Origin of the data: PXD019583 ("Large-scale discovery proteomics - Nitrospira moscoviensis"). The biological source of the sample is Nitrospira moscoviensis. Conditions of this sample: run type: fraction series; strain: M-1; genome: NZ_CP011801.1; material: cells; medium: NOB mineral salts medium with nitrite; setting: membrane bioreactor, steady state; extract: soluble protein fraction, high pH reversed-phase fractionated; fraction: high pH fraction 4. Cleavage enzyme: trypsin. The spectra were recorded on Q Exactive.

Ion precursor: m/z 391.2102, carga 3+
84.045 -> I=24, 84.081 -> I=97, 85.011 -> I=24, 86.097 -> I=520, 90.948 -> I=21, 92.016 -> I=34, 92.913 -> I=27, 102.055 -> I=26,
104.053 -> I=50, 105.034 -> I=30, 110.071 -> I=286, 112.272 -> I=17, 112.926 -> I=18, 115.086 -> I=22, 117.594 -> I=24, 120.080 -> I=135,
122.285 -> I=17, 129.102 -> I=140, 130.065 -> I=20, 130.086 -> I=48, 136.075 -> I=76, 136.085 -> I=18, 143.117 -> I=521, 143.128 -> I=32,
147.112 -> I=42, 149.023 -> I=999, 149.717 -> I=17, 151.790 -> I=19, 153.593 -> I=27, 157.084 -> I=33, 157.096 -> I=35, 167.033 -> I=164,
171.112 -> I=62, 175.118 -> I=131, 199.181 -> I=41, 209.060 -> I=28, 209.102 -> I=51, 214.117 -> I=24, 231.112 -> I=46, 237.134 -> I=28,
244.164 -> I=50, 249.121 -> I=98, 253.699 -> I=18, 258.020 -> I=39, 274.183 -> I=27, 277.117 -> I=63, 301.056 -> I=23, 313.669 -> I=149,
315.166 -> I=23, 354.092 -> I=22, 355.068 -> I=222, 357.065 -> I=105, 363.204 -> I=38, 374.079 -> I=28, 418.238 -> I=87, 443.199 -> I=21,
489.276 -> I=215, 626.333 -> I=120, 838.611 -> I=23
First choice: GIEFVHAAATR (confident)
Modified residues: none
Formula: C52H82N16O15
Calculated mass: 1170.6146 Da
Precursor mass error: -4.9 ppm
Backbone bonds with an ion: 6 of 10
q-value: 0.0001
Order taken from the database: G1-I2, E3-F4, A8-T10
Peak identities: 175.118 (y1), 418.238 (y4), 489.276 (y5), 626.333 (y6), 313.669 (y6^2), 363.204 (y7^2), 171.112 (b2), 143.117 (a2), 209.102 (internal-HA), 214.117 (internal-AAA), 237.134 (internal-VH), 249.121 (internal-EF-CO), 277.117 (internal-EF), 315.166 (internal-AAAT), 84.045 (E-H2O immonium), 86.097 (L/I immonium), 102.055 (E immonium), 110.071 (H immonium), 120.080 (F immonium)